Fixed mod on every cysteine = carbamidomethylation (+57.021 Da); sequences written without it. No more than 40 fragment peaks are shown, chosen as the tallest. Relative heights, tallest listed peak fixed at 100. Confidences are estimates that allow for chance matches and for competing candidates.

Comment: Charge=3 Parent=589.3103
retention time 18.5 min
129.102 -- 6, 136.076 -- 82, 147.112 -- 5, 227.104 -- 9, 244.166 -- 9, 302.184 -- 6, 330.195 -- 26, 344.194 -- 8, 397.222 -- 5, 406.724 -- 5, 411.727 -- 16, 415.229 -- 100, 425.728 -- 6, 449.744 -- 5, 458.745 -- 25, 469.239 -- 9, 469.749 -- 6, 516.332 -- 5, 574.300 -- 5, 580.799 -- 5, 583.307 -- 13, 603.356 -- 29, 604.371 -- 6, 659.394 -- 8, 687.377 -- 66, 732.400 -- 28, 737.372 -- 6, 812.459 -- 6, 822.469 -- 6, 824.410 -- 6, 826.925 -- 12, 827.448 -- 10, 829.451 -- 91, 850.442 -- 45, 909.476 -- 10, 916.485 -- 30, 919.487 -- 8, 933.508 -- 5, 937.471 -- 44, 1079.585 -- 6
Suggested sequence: IGSRSSVYSPESNVRK
Probability: 99%
Modifications: none; Formula: C74H124N24O26; Theoretical neutral mass: 1764.9119 Da; Error: -1.6 ppm; Intensity explained: 83%; Bond coverage: 8 of 15; Protein match: Inositol hexakisphosphate and diphosphoinositol-pentakisphosphate kinase 2 (PPIP5K2, O43314); Position in protein: 215-230; Observed mass: 1764.909 Da
Ions assigned:
mz,ion
147.112,y1
516.332,y4
603.356,y5
302.184,y5 2+
732.400,y6
829.451,y7
415.229,y7 2+
916.485,y8
458.745,y8 2+
826.925,y15 2+
687.377,b7
344.194,b7 2+
850.442,b8
425.728,b8 2+
937.471,b9
469.239,b9 2+
129.102,y1-H2O
449.744,y8-H2O 2+
580.799,y10-H2O 2+
397.222,b4-NH3
909.476,a9
583.307,p-H2O 3+
227.104,int. PE
136.076,Imm-Y

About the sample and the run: The sample material stems from Homo sapiens. Proteins were digested with trypsin. For these spectra the fragmentation method was HCD.